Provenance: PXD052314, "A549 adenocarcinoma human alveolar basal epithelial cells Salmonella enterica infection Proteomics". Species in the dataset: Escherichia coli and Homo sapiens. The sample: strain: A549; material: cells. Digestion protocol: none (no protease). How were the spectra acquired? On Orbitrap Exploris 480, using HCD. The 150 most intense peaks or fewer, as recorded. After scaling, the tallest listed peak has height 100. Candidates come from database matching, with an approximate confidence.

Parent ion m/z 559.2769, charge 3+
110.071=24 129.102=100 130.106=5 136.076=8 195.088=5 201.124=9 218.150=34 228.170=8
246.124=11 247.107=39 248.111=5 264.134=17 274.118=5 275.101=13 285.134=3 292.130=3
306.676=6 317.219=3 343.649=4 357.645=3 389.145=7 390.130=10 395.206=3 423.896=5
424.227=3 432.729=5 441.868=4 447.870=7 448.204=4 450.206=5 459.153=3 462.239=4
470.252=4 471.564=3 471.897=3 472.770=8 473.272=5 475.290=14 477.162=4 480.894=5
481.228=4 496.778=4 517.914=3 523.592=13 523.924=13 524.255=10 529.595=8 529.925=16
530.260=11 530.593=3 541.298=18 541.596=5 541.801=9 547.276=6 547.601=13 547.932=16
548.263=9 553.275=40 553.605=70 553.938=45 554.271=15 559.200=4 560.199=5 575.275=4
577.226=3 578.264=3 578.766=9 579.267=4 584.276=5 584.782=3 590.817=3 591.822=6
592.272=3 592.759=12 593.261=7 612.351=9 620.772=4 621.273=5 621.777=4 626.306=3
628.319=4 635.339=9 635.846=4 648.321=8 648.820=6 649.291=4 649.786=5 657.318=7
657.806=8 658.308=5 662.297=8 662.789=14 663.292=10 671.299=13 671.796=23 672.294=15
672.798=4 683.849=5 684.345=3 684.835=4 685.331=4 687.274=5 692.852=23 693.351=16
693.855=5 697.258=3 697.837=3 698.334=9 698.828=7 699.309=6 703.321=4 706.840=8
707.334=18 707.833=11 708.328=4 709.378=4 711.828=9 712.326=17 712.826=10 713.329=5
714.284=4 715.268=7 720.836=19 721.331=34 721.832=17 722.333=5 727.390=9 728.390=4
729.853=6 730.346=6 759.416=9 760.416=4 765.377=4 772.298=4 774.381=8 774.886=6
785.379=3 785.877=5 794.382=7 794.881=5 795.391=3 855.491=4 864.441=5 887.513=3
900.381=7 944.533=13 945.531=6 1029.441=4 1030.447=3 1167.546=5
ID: QYDSTHGKFHGTVKA (0.99)
Mods: none
Molecular formula: C74H110N22O23
Monoisotopic mass: 1674.8114 Da
Error: -1.5 ppm
Matched intensity: 53%
Cleavages seen: 12 of 14
Precursor neutral mass: 1674.809 Da
Peak assignments: H immonium (110.071); Y immonium (136.076); int HG (195.088); y2-NH3 (201.124); y2 (218.150); int VK (228.170); a2 (264.134); b2-H2O (274.118); b2-NH3 (275.101); int FH (285.134); b2 (292.130); y6²⁺ (306.676); y3 (317.219); b6-H2O²⁺ (357.645); b3-H2O (389.145); b3-NH3 (390.130); int HGTV (395.206); y12³⁺ (423.896); int THGK (424.227); b8-H2O²⁺ (450.206); y13³⁺ (462.239); int HGKF (470.252); y9²⁺ (472.770); y9²⁺+i (473.272); y5 (475.290); b4-NH3 (477.162); y10²⁺ (541.298); y10²⁺+i (541.801); parent-H2O³⁺ (553.275); parent-NH3³⁺ (553.605); parent-NH3³⁺+i (553.938); parent-NH3³⁺+2i (554.271); b5-H2O (577.226); y11²⁺ (591.822); b10-H2O²⁺ (592.272); b10-NH3²⁺ (592.759); b10-NH3²⁺+i (593.261); y6 (612.351); b11-H2O²⁺ (620.772); b11-NH3²⁺ (621.273); b11-NH3²⁺+i (621.777); y12²⁺ (635.339); y12²⁺+i (635.846); b12-H2O²⁺ (671.299); b12-NH3²⁺ (671.796); b12-NH3²⁺+i (672.294); b12-NH3²⁺+2i (672.798); y13-H2O²⁺ (683.849); y13-H2O²⁺+i (684.345); y13²⁺ (692.852); y13²⁺+i (693.351); y13²⁺+2i (693.855); b6-H2O (714.284); b6-NH3 (715.268); b13-H2O²⁺ (720.836); b13-NH3²⁺ (721.331); b13-NH3²⁺+i (721.832); b13-NH3²⁺+2i (722.333); y7 (759.416); y7+i (760.416); y14-H2O²⁺ (765.377); b7-NH3 (772.298); y14²⁺ (774.381); y14²⁺+i (774.886); b14-NH3²⁺ (785.379); b14-NH3²⁺+i (785.877); y8 (887.513); b8-NH3 (900.381); y9 (944.533); y9+i (945.531)